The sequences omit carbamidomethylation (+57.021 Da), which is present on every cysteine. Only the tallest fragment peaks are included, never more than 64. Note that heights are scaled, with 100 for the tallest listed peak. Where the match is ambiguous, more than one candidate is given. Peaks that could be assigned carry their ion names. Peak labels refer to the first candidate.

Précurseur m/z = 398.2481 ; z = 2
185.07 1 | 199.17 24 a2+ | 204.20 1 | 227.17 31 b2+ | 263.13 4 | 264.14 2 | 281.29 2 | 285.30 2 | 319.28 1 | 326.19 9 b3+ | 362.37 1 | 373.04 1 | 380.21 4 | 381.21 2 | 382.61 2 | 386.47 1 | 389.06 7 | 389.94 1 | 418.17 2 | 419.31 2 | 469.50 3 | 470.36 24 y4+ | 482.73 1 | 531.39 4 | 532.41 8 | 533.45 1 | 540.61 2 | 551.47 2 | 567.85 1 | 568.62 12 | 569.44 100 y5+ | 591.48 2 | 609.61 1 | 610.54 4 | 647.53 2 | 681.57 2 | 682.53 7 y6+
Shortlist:
#1 LLVPSMK(+8.01) [98%]
Monoisotopic mass: 794.4815 Da
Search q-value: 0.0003
Protein: ATP-dependent protease ATPase subunit HslU (hslU, A6QGF4)
Position in protein: 138-144
Organism: Staphylococcus aureus
Stretches of unproven order: P4-K7

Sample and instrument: The analysed material came from Staphylococcus aureus subsp. aureus str. Newman. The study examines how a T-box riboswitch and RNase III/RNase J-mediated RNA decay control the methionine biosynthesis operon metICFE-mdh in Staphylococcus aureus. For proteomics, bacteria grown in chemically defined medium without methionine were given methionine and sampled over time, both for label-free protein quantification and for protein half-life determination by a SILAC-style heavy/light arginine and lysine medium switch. Digestion enzyme: trypsin. How were the ions fragmented? By CID. Fragment m/z values are accurate only to about 0.5.